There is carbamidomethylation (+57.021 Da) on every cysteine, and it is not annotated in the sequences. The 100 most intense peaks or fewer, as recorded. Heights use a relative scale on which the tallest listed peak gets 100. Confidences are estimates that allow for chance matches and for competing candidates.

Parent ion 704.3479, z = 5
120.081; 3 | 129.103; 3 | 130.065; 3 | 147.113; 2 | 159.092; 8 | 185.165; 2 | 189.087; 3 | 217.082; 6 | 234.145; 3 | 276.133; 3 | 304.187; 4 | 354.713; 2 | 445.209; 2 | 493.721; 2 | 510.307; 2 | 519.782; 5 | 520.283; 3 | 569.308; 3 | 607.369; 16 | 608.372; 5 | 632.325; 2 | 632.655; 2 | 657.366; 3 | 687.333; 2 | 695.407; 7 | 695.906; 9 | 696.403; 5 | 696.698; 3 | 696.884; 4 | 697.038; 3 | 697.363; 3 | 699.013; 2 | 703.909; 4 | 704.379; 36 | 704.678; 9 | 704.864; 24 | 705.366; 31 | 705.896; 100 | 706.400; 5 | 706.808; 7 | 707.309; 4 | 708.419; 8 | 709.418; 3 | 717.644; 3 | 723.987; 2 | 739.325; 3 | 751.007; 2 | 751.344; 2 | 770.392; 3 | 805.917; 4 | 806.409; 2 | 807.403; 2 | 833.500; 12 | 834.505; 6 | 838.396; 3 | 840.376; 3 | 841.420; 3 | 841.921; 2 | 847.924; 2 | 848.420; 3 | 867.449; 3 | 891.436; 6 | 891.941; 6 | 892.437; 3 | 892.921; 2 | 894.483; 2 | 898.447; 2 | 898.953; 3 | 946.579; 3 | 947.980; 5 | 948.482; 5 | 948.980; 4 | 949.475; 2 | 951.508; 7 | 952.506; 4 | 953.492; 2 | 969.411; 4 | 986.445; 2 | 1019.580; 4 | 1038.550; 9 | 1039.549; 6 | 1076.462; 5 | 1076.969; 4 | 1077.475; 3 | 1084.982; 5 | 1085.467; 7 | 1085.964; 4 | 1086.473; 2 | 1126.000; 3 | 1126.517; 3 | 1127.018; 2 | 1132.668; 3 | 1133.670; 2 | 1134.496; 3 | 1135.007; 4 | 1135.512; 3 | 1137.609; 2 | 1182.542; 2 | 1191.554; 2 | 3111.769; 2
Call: QSCRPDIEISEDPKEPDGDVLVSGWTPVHVR
Chance of being right: 0.99
Chemical formula: C151H237N43O52S
Calculated monoisotopic mass: 3516.6943 Da
Precursor error: +2.5 ppm
Share of listed intensity explained: 29%
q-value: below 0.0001
Protein match: Ribonuclease P protein subunit p38 (Rpp38, Q80UU2)
Location: 75-105
Observed mass: 3516.703 Da
Ion assignments: 607.369 (y5), 1038.550 (y9), 159.092 (W immonium), 708.419 (y6), 706.808 (b12-H2O^2), 951.508 (y8), 1039.549 (y9 M+1), 217.082 (SE internal), 608.372 (y5 M+1), 1084.982 (b19^2), 519.782 (y9^2), 1076.462 (b19-NH3^2), 969.411 (b8-NH3), 707.309 (b12-H2O^2 M+1), 1135.007 (b20^2 M+1), 1076.969 (b19-NH3^2 M+1), 952.506 (y8 M+1), 304.187 (y5^2), 520.283 (y9^2 M+1), 1134.496 (b20^2), 1135.512 (b20^2 M+2), 840.376 (b7-NH3), 1126.000 (b20-NH3^2), 867.449 (y16^2), 709.418 (y6 M+1), 1077.475 (b19-NH3^2 M+2), 189.087 (SE-CO internal), 696.698 (y19^3), 569.308 (y10^2), 697.038 (y19^3 M+1), 1137.609 (y10), 894.483 (y7), 354.713 (y6^2), 986.445 (b8), 493.721 (b8^2), 510.307 (y4), 1182.542 (b21-NH3^2), 892.921 (b15^2)

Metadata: Sampled organism(s): Mus musculus. Conditions of this sample: material: primary myoblasts; genotype: floxed control (Tnf flox); time: 2 days differentiation; extract: nuclear protein fraction. The protein sample was treated with trypsin for digestion. Instrument = Orbitrap Exploris 480; fragmentation = HCD.